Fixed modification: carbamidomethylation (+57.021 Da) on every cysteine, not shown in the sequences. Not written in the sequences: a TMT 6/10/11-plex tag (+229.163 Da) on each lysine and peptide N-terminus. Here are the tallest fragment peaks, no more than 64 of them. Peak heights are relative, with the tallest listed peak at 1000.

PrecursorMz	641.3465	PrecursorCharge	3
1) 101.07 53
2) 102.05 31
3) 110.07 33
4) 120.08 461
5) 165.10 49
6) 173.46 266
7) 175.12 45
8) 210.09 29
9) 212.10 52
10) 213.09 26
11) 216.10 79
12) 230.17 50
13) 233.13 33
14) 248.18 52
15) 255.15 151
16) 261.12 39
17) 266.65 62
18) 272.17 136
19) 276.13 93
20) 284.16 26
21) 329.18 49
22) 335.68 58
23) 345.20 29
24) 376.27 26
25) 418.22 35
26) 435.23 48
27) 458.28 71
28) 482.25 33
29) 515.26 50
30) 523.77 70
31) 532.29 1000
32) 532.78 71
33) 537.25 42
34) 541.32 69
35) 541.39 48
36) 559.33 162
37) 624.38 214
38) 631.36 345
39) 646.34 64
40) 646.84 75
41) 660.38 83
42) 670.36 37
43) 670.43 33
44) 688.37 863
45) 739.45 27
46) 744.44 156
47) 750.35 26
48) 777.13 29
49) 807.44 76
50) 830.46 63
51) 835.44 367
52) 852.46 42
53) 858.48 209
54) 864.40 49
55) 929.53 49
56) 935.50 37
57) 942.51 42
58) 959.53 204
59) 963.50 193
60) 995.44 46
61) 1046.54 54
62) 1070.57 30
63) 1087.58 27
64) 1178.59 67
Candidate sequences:
1. DLTEFQTNLVPYPR | 0.99
PTMs: only the fixed ones
Elemental formula: C85[13C]4H137N20[15N]O26
Calculated monoisotopic mass: 1921.0148 Da
Precursor mass error: +1.5 ppm
Intensity explained: 77%
Backbone bonds with an ion: 13 of 13
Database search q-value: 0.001
Observed mass: 1921.018 Da
Specificity: one end was not made by the enzyme
Residues the ladder does not order: none
What each peak is: 101.07 Imm-Q, 102.05 Imm-E, 120.08 Imm-F, 175.12 y1, 216.10 int TN, 230.17 cleaved tag, 233.13 int PY-CO, 255.15 y2-NH3, 261.12 int PY, 266.65 y4^2, 272.17 y2, 276.13 int FQ, 329.18 int TNL, 345.20 b1, 435.23 y3, 458.28 b2, 515.26 y4-NH3, 532.29 y4, 541.32 b3-H2O, 559.33 b3, 631.36 y5, 660.38 a4, 670.36 b4-H2O, 688.37 b4, 744.44 y6, 807.44 a5, 835.44 b5, 858.48 y7, 935.50 a6, 942.51 y8-NH3, 959.53 y8, 963.50 b6, 1046.54 b7-H2O, 1070.57 y9-NH3, 1178.59 b8

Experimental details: Taxonomy: Homo sapiens. The sample: material: sperm from semen; clinical group: normal. Enzyme used for proteolysis: trypsin. Fragmentation was carried out by HCD, with Orbitrap Fusion as the instrument.